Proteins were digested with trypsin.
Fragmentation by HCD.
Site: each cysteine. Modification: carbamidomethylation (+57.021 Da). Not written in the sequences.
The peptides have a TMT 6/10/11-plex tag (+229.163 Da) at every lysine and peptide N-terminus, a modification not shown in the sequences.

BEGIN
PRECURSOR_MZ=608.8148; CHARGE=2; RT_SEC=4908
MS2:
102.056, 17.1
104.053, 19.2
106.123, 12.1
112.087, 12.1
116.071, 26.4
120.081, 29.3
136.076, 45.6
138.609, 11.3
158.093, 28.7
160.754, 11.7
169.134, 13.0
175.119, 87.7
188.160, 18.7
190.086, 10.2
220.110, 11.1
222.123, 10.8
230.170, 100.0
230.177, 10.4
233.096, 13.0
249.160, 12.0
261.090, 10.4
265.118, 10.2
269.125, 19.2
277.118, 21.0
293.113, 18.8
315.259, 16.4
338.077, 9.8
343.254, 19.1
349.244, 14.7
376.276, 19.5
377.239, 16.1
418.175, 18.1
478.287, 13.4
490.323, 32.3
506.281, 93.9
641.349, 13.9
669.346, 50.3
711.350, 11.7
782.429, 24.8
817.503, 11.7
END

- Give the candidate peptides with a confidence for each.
  * FEYLMER	0.95

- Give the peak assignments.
  102.056 -> immonium E, 104.053 -> immonium M, 112.087 -> immonium R-NH3, 120.081 -> immonium F, 136.076 -> immonium Y, 158.093 -> y1-NH3, 175.119 -> y1, 230.170 -> tag ion, 233.096 -> ME-CO internal, 261.090 -> ME internal, 265.118 -> EY-CO internal, 293.113 -> EY internal, 349.244 -> a1, 377.239 -> b1, 418.175 -> y3-NH3, 478.287 -> a2, 506.281 -> b2, 641.349 -> a3, 669.346 -> b3, 711.350 -> y5, 782.429 -> b4

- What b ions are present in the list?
  b1, b2, b3 and b4.